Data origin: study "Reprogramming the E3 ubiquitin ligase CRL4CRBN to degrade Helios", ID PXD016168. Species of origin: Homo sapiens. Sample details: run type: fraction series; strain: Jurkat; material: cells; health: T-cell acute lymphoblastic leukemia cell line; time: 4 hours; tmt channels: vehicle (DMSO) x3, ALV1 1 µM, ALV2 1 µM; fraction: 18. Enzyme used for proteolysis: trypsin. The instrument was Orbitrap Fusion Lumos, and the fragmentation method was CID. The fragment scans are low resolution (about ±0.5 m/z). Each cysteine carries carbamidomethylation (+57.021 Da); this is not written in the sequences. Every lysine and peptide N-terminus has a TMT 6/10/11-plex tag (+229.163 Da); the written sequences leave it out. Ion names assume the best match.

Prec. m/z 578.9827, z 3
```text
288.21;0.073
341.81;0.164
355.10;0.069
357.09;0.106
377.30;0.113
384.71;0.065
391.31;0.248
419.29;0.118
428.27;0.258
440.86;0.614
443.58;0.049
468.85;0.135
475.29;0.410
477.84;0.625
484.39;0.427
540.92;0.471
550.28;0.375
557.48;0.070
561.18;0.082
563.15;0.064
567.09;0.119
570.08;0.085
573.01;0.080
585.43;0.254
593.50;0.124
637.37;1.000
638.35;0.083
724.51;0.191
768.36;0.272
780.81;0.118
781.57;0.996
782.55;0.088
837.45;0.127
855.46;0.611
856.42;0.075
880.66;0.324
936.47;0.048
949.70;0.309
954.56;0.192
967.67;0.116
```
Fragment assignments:
y2 +LR 288.21
y4 +DM[+15.9949] 550.28
y5 +S 637.37
y6 +M 768.36
y6 2+ 384.71
y7 +S 855.46
y7 2+ 428.27
y8 +V 954.56
y8 2+ 477.84
b3 +LLE 585.43
b4 2+ +P 341.81
b5 +V 781.57
b5 2+ 391.31
b6 +V 880.66
b6 2+ 440.86
b7 +S 967.67
b7 2+ 484.39
b9 2+ +MS 593.50
b11 2+ +DM[+15.9949] 724.51
b12 2+ +L 780.81
y7-H2O 837.45
y7-H2O 2+ 419.29
y8-H2O 936.47
y8-H2O 2+ 468.85
b7-H2O 949.70
b7-H2O 2+ 475.29
b8-H2O 2+ 540.92
a3 557.48
prec-H2O 3+ 573.01
y5 isotope 638.35
b5 isotope 782.55
y7 isotope 856.42
Candidate: LLEPVVSMSDM[+15.9949]LR
ID confidence: highly likely, 95%
PTMs: oxidation on M11
Share of listed intensity explained: 93%
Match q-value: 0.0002
Protein match: Vacuolar protein sorting-associated protein 4B (VPS4B, O75351)
Taxon: Homo sapiens
Observed mass: 1733.926 Da
Order taken from the database: L1-E3, D10-M11